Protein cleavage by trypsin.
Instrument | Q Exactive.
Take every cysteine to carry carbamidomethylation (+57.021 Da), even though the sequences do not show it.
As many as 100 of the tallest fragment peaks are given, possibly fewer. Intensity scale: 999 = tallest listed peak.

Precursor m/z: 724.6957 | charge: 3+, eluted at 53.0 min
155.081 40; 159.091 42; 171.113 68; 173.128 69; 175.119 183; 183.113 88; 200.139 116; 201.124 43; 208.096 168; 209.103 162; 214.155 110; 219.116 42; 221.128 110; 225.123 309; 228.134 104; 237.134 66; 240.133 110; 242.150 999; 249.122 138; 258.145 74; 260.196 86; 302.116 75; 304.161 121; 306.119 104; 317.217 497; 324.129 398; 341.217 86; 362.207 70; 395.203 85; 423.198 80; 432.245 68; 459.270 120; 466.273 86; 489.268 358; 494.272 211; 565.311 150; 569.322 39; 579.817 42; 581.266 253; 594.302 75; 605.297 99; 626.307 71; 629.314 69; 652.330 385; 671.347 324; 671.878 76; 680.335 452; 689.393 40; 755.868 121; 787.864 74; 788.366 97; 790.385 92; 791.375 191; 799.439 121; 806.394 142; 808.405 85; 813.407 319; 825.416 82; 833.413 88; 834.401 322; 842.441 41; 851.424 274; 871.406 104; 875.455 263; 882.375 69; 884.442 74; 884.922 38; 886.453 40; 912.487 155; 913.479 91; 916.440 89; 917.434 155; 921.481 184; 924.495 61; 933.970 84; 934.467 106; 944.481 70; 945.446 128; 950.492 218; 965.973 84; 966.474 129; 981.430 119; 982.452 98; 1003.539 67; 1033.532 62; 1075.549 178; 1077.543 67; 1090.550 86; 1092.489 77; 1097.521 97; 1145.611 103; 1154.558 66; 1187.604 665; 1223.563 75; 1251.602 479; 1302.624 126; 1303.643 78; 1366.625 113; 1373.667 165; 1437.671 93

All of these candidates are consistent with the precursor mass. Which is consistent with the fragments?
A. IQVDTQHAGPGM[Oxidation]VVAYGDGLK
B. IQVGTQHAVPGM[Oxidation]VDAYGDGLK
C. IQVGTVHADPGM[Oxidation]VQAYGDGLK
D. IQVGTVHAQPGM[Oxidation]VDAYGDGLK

C, namely IQVGTVHADPGM[Oxidation]VQAYGDGLK. b and y ions matched in the spectrum: 11 for A, 9 for B, 20 for C and 12 for D.

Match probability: 99%
Assignments:
a2: 214.155
b2-NH3: 225.123
internal VGT-H2O: 240.133
b2: 242.150
internal VGT: 258.145
y2: 260.196
internal PGM[Oxidation]: 302.116
y3: 317.217
internal HAD: 324.129
b3: 341.217
internal GTVH: 395.203
internal VHAD: 423.198
y4: 432.245
y5: 489.268
y12-CH4SO^2: 594.302
y12^2: 626.307
y6: 652.330
y15-CH4SO^2: 755.868
y15^2: 787.864
y15^2+i: 788.366
y8-H2O: 833.413
y8-NH3: 834.401
y8: 851.424
y18^2: 916.440
b9: 921.481
y19-CH4SO^2: 933.970
y19-CH4SO^2+i: 934.467
y9: 950.492
y19^2: 965.973
y19^2+i: 966.474
y10-CH4SO: 1033.532
b11: 1075.549
y11-CH4SO: 1090.550
y10: 1097.521
y11: 1154.558
y12-CH4SO: 1187.604
y12: 1251.602
y13-CH4SO: 1302.624
b13-H2O: 1303.643
y13: 1366.625
y14-CH4SO: 1373.667
y14: 1437.671